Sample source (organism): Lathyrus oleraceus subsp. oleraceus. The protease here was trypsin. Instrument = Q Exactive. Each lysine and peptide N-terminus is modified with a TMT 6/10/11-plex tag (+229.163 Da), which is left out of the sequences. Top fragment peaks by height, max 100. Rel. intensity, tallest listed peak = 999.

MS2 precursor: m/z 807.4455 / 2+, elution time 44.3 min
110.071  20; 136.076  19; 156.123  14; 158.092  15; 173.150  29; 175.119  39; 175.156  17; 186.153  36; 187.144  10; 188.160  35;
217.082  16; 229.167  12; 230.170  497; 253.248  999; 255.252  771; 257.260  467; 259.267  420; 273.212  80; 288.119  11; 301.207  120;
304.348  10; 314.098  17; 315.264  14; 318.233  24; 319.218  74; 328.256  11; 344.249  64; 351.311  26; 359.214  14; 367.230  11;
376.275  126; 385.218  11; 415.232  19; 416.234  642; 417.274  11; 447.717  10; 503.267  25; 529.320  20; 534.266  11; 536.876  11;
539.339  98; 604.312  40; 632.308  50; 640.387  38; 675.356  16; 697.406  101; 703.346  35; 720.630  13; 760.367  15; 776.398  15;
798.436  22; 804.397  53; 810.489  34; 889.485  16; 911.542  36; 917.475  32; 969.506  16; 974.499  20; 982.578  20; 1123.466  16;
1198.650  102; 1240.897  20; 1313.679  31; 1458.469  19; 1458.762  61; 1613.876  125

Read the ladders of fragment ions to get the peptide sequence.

A precursor at m/z 807.4455 with charge 2+ means a neutral mass of 1612.876 Da.

y series, read from the C-terminus, beginning at water plus a proton (19.018):
y1 376.275: +357.257 = K(+229.16)
y2 539.339: +163.064 = Y
y3 640.387: +101.048 = T
y4 697.406: +57.019 = G
y5 810.489: +113.083 = L/I
y6 911.542: +101.053 = T
y7 982.578: +71.036 = A
y9 1198.650: +216.072 = a gap (could be D + T, or E + S, in either order)
y10 1313.679: +115.029 = maybe D
Taking the last y ion from MH+ leaves 300.20 = A with the terminal +229.16

The b series is read from the N-terminus and starts from a proton (1.007):
b1 301.207: +300.200 = A with the terminal +229.16
b2 416.234: +115.027 = maybe D
b3 503.267: +87.033 = S
b4 632.308: +129.041 = E
b5 703.346: +71.038 = A
b6 804.397: +101.051 = T
b7 917.475: +113.078 = L/I
b8 974.499: +57.024 = G
From the last b ion up to MH+ less water: 621.37 = a gap of unknown composition

These steps get as far as A{115.027}SEATLGTYK, leaving the gaps open. Each L may be isoleucine.

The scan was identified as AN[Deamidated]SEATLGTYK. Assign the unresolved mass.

N[Deamidated] accounts for the 115.027 gap (calc. 115.027).
The whole peptide comes to 1612.871 Da, against 1612.876 measured.

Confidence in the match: 0.99
Identified fragments: 136.076 (immonium Y), 230.170 (whole tag), 273.212 (a1), 288.119 (internal SEA), 301.207 (b1), 376.275 (y1), 416.234 (b2), 503.267 (b3), 539.339 (y2), 604.312 (a4), 632.308 (b4), 640.387 (y3), 675.356 (a5), 697.406 (y4), 703.346 (b5), 776.398 (a6), 798.436 (parent-H2O++), 804.397 (b6), 810.489 (y5), 889.485 (a7), 911.542 (y6), 917.475 (b7), 974.499 (b8), 982.578 (y7), 1198.650 (y9), 1313.679 (y10), 1613.876 (parent)